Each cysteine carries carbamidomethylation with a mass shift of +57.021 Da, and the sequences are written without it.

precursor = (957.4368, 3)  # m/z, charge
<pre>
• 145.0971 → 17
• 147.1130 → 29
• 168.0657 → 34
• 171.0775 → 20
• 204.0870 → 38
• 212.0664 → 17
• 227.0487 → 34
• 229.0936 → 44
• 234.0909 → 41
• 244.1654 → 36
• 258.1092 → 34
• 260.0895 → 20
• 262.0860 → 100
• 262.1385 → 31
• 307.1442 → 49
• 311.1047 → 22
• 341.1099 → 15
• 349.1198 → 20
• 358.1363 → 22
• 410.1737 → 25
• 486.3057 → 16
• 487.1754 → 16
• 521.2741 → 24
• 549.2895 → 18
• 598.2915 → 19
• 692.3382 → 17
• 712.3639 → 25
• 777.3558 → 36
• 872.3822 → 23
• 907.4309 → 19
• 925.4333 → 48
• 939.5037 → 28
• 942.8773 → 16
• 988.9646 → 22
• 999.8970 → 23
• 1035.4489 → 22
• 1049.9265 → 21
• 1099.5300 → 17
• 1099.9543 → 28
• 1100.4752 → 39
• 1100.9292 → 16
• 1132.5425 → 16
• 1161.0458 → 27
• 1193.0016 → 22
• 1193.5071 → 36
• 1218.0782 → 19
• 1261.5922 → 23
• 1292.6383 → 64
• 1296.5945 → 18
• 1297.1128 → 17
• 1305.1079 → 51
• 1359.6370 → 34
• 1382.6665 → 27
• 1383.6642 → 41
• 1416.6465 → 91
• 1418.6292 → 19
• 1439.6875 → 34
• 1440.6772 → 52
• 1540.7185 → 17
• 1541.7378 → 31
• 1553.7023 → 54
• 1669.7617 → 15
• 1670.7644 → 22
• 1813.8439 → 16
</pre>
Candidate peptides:
  TCSSNGSSLYFIHGPNLYCYSSIDK (fairly high, 90%)
Modifications: only the fixed ones
Molecular formula: C125H184N32O42S2
Theoretical neutral mass: 2869.2687 Da
Precursor mass error: +6.9 ppm
Matched intensity: 39%
Bond coverage: 16 of 24
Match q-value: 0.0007
From protein: Hemopexin (Hpx, Q91X72)
Measured neutral mass: 2869.289 Da
Termini: one end was not made by the enzyme
Residues the ladder does not order: T1-C2, S7-L9, F11-I12, P15-L17, S21-I23
Fragment annotation: 147.1130 = y_1 +K | 262.1385 = y_2 +D | 549.2895 = y_5 +SSI | 712.3639 = y_6 +Y | 872.3822 = y_7 +C | 1035.4489 = y_8 +Y | 1359.6370 = y_11 +PNL | 1416.6465 = y_12 +G | 1553.7023 = y_13 +H | 777.3558 = y_13^2 | 1813.8439 = y_15 +FI | 907.4309 = y_15^2 | 988.9646 = y_16^2 +Y | 1132.5425 = y_19^2 +SSL | 1161.0458 = y_20^2 +G | 1218.0782 = y_21^2 +N | 1261.5922 = y_22^2 +S | 1305.1079 = y_23^2 +S | 262.0860 = b_2 +TC | 349.1198 = b_3 +S | 1296.5945 = y_23-17^2 | 234.0909 = a_2

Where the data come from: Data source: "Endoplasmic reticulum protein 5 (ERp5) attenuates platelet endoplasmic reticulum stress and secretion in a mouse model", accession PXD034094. The sample derives from Mus musculus. The proteins were cleaved with trypsin. Tandem mass spectra were obtained on Q Exactive HF by means of HCD fragmentation.